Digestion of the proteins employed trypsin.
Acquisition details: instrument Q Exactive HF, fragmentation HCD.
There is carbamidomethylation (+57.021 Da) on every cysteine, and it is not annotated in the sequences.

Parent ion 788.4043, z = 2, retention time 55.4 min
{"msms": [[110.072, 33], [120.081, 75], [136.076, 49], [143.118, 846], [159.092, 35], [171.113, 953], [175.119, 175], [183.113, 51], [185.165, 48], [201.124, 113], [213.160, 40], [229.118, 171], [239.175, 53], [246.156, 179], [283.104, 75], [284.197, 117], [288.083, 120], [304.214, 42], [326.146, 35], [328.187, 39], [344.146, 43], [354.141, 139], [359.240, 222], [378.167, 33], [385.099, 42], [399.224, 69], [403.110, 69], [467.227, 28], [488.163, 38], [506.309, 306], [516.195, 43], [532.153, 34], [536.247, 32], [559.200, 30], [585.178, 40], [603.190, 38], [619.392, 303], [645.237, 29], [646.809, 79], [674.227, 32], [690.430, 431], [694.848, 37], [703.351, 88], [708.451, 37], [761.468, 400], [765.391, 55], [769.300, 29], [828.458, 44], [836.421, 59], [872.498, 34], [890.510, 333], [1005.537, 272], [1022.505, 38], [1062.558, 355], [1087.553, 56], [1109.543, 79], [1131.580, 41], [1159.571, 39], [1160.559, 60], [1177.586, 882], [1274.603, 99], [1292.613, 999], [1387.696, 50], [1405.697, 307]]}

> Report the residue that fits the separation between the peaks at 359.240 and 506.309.
The difference is 147.069, which corresponds to phenylalanine (F), residue mass 147.068.

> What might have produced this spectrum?
1. AVLDN[+0.9840]GDEAALFLAR, probability 99%

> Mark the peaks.
1292.613 y12+
171.113 b2+
1177.586 y11+
143.118 a2+
690.430 y6+
761.468 y7+
1062.558 y10+
890.510 y8+
1405.697 y13+
506.309 y4+
619.392 y5+
1005.537 y9+
359.240 y3+
246.156 y2+
175.119 y1+
229.118 internal LD
288.083 internal DN[+0.9840]G
284.197 b3+
201.124 internal LD-CO
1274.603 y12-H2O+
703.351 y13++
646.809 y12++
120.081 F immonium
399.224 b4+
403.110 internal DN[+0.9840]GD
1160.559 y11-NH3+
1387.696 y13-H2O+
185.165 internal VL-CO
344.146 internal LDN[+0.9840]
213.160 internal VL
328.187 internal VLD
1159.571 y11-H2O+
872.498 y8-H2O+

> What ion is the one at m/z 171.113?
m/z: 171.113 | Ion: b2+ | Description: the first 2 residues (AV), charge 1+

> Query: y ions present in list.
y1, y2, y3, y4, y5, y6, y7, y8, y9, y10, y11, y12 and y13.

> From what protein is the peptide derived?
Urease accessory protein UreE (ureE, O30338), residues 39 to 53.

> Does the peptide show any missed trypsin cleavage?
Count: 0.